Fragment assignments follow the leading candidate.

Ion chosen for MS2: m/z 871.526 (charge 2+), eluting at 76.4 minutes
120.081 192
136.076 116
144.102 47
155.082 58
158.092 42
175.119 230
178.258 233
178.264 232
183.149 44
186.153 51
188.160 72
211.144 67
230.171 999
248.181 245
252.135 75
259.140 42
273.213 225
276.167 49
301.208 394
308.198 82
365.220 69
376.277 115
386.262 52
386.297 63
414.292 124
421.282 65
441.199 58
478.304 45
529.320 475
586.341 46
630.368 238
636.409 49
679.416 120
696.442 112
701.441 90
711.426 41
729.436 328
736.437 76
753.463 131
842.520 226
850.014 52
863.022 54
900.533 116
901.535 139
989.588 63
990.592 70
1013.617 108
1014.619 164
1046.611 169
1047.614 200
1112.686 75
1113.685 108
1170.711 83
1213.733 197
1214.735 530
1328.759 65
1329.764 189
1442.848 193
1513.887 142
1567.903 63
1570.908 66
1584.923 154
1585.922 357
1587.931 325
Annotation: 175.119 [y1 +R] | 276.167 [y2 +T] | 696.442 [y6] | 753.463 [y7 +G] | 900.533 [y8 +F] | 1013.617 [y9 +L] | 1112.686 [y10 +V] | 1213.733 [y11 +T] | 1328.759 [y12 +D] | 301.208 [b1 +(+229.16)-A] | 414.292 [b2 +L] | 529.320 [b3 +D] | 630.368 [b4 +T] | 729.436 [b5 +V] | 842.520 [b6 +L] | 989.588 [b7 +F] | 1046.611 [b8 +G] | 158.092 [y1-NH3] | 259.140 [y2-NH3] | 679.416 [y6-NH3] | 736.437 [y7-NH3] | 711.426 [b5-H2O] | 273.213 [a1] | 386.297 [a2] | 701.441 [a5] | 155.082 [internal GP] | 183.149 [internal PL-CO] | 211.144 [internal PL] | 252.135 [internal GPP] | 308.198 [internal PPL] | 365.220 [internal GPPL] | 421.282 [internal PPLL] | 120.081 [immonium F] | 230.171 [cleaved tag] | 990.592 [b7 M+1] | 1047.614 [b8 M+1]
Top candidate: (+229.16)-ALDTVLFGPPLLTR (secure, 99%)
Formula: C79[13C]4H137N18[15N]O21; Matched intensity: 59%; Bonds covered: 10 of 13; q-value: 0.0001; Stretches of unproven order: P9-L12

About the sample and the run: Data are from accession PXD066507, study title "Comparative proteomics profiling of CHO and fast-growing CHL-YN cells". Organism(s): Cricetulus griseus. Proteins were digested with trypsin. Setup: Orbitrap Fusion Lumos, HCD.